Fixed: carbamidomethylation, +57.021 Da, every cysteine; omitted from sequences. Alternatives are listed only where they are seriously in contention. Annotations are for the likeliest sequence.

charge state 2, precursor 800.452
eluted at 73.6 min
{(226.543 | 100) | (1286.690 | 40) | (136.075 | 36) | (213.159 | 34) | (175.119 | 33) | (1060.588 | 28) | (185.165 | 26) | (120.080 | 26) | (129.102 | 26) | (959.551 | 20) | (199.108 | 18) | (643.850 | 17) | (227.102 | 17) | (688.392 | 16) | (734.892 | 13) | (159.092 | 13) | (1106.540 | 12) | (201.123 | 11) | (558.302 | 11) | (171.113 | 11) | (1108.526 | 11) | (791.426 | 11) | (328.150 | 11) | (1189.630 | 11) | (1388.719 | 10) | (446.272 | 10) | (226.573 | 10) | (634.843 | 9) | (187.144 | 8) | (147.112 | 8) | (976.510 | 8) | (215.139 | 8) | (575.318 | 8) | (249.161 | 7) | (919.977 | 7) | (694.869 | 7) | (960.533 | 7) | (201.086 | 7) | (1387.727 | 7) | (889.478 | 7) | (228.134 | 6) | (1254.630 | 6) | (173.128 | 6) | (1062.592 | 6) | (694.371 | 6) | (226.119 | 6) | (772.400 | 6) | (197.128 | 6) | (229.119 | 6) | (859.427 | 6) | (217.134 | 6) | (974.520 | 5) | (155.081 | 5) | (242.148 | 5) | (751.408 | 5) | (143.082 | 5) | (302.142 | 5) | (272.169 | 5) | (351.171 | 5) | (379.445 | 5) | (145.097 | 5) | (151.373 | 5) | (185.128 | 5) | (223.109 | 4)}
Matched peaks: 175.12 (y1), 446.27 (y4), 575.32 (y5), 688.39 (y6), 959.55 (y9), 1060.59 (y10), 1189.63 (y11), 1286.69 (y12), 643.85 (y12^2), 1387.73 (y13), 694.37 (y13^2), 213.16 (b2), 634.84 (y12-H2O^2), 734.89 (y14-H2O^2), 185.17 (a2), 328.15 (internal TPE), 694.87 (y13^2 M+1), 1388.72 (y13 M+1)
Sequence: IVTPETGTILEGITR - 99%
Chemical formula: C70H122N18O24
Monoisotopic mass: 1598.8879 Da
Share of listed intensity explained: 38%
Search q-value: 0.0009
Neutral mass: 1598.889 Da
Order taken from the database: I1-V2, G7-I9, G12-T14

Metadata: Sample details: material: tomb wall material. The proteins underwent trypsin digestion. Acquisition: HCD on Orbitrap Exploris 480.